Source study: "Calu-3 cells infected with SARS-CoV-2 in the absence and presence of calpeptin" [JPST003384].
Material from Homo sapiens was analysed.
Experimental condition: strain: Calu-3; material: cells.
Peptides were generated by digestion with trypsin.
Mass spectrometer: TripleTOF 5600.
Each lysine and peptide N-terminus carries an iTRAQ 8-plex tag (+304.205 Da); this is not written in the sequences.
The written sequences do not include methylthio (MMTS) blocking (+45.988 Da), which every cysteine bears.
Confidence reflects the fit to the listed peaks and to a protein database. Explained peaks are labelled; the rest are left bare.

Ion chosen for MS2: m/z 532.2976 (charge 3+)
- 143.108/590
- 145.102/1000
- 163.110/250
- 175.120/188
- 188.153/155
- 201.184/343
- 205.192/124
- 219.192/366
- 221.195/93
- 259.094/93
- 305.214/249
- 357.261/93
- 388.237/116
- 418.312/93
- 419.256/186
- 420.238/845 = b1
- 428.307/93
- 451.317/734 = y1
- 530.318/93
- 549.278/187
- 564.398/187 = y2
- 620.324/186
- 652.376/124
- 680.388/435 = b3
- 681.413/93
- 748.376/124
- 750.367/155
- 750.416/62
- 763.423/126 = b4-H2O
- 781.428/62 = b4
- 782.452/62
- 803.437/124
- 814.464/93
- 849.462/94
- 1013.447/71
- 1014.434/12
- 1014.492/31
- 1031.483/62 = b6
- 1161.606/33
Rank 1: DLFTCTIK, very high, 98%
Mods: only the fixed ones | Calculated monoisotopic mass: 1593.8720 Da | Backbone bonds with an ion: 5 of 7 | Source protein: Cullin-associated NEDD8-dissociated protein 1 (CAND1, Q86VP6) | Residues: 567-574 | Taxon: Homo sapiens | Observed mass: 1593.871 Da